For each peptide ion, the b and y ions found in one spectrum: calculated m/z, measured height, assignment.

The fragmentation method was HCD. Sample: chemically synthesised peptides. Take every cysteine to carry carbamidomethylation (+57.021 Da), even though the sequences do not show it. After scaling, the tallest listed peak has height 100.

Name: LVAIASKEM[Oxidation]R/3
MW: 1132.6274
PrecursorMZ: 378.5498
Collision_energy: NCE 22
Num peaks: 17
175.119 1 y1+
213.160 14 b2+
284.197 3 b3+
290.150 1 y4++
322.154 2 y2+
333.666 3 y5++
369.184 18 y6++
397.281 1 b4+
425.726 13 y7++
451.197 3 y3+
461.245 100 y8++
510.779 22 y9++
579.292 2 y4+
666.324 5 y5+
737.361 11 y6+
850.445 1 y7+
921.482 1 y8+

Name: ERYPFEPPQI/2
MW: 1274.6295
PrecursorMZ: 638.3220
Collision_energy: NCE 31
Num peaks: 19
132.102 3 y1+
260.160 3 y2+
286.151 6 b2+
347.171 1 b5++
357.213 18 y3+
411.693 3 b6++
449.214 7 b3+
454.266 63 y4+
460.219 9 b7++
508.745 5 b8++
546.267 1 b4+
572.775 2 b9++
583.309 1 y5+
693.336 19 b5+
822.378 100 b6+
827.430 1 y7+
919.431 10 b7+
990.493 1 y8+
1144.542 5 b9+

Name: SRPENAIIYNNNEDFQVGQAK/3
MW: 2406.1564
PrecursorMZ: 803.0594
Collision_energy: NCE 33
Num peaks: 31
147.113 14 y1+
218.150 22 y2+
244.140 8 b2+
292.643 2 b5++
328.162 14 b6++
346.208 4 y3+
384.704 7 b7++
403.230 60 y4+
441.246 6 b8++
470.236 5 b4+
502.298 32 y5+
522.777 2 b9++
584.279 12 b5+
630.357 13 y6+
636.820 4 b11++
655.316 60 b6+
758.363 3 b13++
768.400 100 b7+
777.425 22 y7+
881.484 76 b8+
892.452 26 y8+
1021.495 16 y9+
1044.547 20 b9+
1135.538 11 y10+
1158.590 11 b10+
1160.569 2 y20++
1249.581 7 y11+
1272.633 5 b11+
1363.624 7 y12+
1526.687 4 y13+
1639.771 2 y14+

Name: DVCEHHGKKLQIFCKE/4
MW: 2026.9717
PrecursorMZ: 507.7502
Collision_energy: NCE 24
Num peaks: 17
148.060 9 y1+
215.103 8 b2+
375.133 1 b3+
463.255 2 y11+++
482.582 2 b12+++
508.942 3 y12+++
551.956 6 y13+++
583.254 1 y4+
584.948 1 b14+++
605.299 100 y14+++
625.850 1 y10++
627.647 3 b15+++
638.322 2 y15+++
694.379 1 y11++
696.339 1 y5+
762.909 1 y12++
876.919 1 b14++

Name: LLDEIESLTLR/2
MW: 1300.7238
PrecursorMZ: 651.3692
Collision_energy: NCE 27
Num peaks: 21
175.119 4 y1+
227.175 33 b2+
288.203 4 y2+
342.202 18 b3+
389.251 11 y3+
416.250 1 y7++
471.245 28 b4+
480.772 1 y8++
502.335 7 y4+
584.329 6 b5+
589.367 27 y5+
594.827 4 y10++
713.372 2 b6+
718.409 68 y6+
800.404 1 b7+
831.493 32 y7+
913.488 1 b8+
960.536 19 y8+
1014.535 1 b9+
1075.563 100 y9+
1188.647 8 y10+

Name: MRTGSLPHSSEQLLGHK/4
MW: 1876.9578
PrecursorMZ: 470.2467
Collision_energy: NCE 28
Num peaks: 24
147.113 6 y1+
227.642 11 y4++
284.172 11 y2+
288.149 1 b2+
323.671 1 b6++
341.193 43 y3+
348.214 1 y6++
372.197 1 b7++
411.551 6 y11+++
437.875 2 b12+++
440.727 12 b8++
454.277 67 y4+
484.243 10 b9++
499.767 4 y9++
527.759 11 b10++
533.250 17 b5+
567.361 24 y5+
592.280 66 b11++
616.823 9 y11++
646.334 26 b6+
656.309 100 b12++
712.851 18 b13++
880.446 4 b8+
911.495 1 y8+

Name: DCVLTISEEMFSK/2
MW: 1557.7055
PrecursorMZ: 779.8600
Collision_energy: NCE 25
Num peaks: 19
147.113 6 y1+
234.145 11 y2+
276.065 72 b2+
375.133 93 b3+
381.213 12 y3+
488.217 37 b4+
512.254 12 y4+
589.265 20 b5+
641.296 9 y5+
642.331 3 y11++
702.349 8 b6+
770.339 15 y6+
789.381 3 b7+
857.371 85 y7+
970.455 51 y8+
1047.466 4 b9+
1071.503 100 y9+
1184.587 75 y10+
1283.655 21 y11+

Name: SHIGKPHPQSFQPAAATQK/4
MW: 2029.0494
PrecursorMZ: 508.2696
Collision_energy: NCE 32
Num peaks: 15
147.113 60 y1+
225.098 100 b2+
275.171 12 y2+
338.182 40 b3+
343.695 32 y7++
376.219 26 y3+
447.256 13 y4+
491.764 23 b9++
518.293 61 y5+
535.281 51 b10++
589.330 19 y6+
608.815 42 b11++
672.844 43 b12++
686.383 56 y7+
757.410 13 b7+